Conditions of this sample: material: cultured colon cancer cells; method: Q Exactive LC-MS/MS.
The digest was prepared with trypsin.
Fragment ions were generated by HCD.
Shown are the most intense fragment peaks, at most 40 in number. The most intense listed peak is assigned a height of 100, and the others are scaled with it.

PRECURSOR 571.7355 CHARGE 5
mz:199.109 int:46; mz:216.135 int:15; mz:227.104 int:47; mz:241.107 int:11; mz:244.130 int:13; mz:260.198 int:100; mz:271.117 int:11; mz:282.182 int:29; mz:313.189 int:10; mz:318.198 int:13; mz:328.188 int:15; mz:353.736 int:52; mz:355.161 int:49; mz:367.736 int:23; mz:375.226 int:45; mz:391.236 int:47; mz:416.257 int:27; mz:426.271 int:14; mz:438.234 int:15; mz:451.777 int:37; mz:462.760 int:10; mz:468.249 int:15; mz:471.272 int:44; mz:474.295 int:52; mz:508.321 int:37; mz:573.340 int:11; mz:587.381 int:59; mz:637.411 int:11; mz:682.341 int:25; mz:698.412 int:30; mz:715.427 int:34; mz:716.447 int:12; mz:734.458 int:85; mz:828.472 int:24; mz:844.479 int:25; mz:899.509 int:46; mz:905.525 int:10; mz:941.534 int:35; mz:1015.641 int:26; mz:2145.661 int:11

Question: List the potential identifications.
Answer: SKKPPPVPALPSKLPTFGAPEQLVDLK (prob. 99%)

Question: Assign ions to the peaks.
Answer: y2 (260.198); y3 (375.226); y4 (474.295); y5 (587.381); y6 (715.427); y7 (844.479); y8 (941.534); y8^2 (471.272); y15^2 (828.472); b2 (216.135); b6^2 (318.198); b7 (734.458); b7^2 (367.736); b8^2 (416.257); b9^2 (451.777); b10 (1015.641); b10^2 (508.321); y6-17 (698.412); y8-17^2 (462.760); b2-17 (199.109); b7-18 (716.447); PE internal (227.104); PAL internal (282.182); PSK internal (313.189); LVD internal (328.188); PEQ internal (355.161); PPPV internal (391.236); LPSK internal (426.271); PEQL internal (468.249); PEQLVD internal (682.341)

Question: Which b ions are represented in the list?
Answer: b2, b6, b7, b8, b9 and b10.

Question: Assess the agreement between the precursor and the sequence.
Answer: The expected m/z is 571.7346, making the error +1.5 ppm.